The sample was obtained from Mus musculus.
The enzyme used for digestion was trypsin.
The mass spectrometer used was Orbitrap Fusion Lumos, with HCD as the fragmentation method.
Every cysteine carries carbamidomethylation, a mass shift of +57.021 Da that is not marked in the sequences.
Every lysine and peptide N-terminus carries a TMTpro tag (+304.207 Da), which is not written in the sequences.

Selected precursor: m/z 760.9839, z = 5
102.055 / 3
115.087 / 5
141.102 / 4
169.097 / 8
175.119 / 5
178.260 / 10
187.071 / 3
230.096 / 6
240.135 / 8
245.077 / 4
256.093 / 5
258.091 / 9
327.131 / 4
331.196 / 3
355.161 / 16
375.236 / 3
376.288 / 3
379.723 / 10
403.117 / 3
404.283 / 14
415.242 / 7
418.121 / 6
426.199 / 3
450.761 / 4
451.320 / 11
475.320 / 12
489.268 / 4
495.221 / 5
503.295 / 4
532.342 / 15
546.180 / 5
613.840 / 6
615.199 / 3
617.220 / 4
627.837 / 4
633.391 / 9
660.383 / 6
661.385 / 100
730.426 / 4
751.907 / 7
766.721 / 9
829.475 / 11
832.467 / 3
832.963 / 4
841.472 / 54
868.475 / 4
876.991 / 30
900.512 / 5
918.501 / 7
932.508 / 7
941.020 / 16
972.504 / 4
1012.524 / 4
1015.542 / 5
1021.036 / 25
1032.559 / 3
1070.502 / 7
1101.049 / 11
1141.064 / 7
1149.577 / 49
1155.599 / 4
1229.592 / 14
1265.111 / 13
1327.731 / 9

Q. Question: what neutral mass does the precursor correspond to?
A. 3799.883 Da [(m/z − 1.00728) × 5].

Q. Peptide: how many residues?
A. A total of 33 residues.

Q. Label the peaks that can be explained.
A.
mz,ion
175.119,y1
375.236,y3
503.295,y4
730.426,y6
918.501,y8
1327.731,y12
841.472,y15(2+)
876.991,y16(2+)
941.020,y17(2+)
1021.036,y18(2+)
1101.049,y19(2+)
1149.577,y20(2+)
766.721,y20(3+)
1229.592,y21(2+)
1265.111,y22(2+)
404.283,b1
475.320,b2
532.342,b3
661.385,b4
829.475,b6
900.512,b7
1015.542,b8
832.467,y15-18(2+)
832.963,y15-17(2+)
868.475,y16-17(2+)
932.508,y17-17(2+)
1012.524,y18-17(2+)
1141.064,y20-17(2+)
1155.599,b10-18
376.288,a1
633.391,a4
141.102,internal PA-28
169.097,internal PA
187.071,internal GE
230.096,internal CP-28
240.135,internal PAA
258.091,internal CP
355.161,internal AGEP
418.121,internal CPC
546.180,internal PCCQ
617.220,internal PCCQA
102.055,E immonium

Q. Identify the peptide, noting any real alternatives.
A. VAGEPAADGTVACPCCQAPTRPQALSTNLQLSR [0.99]

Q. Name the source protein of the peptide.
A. Tripartite motif-containing protein 72 (Trim72, Q1XH17), residues 41 to 73.

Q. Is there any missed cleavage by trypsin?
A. Count: 0.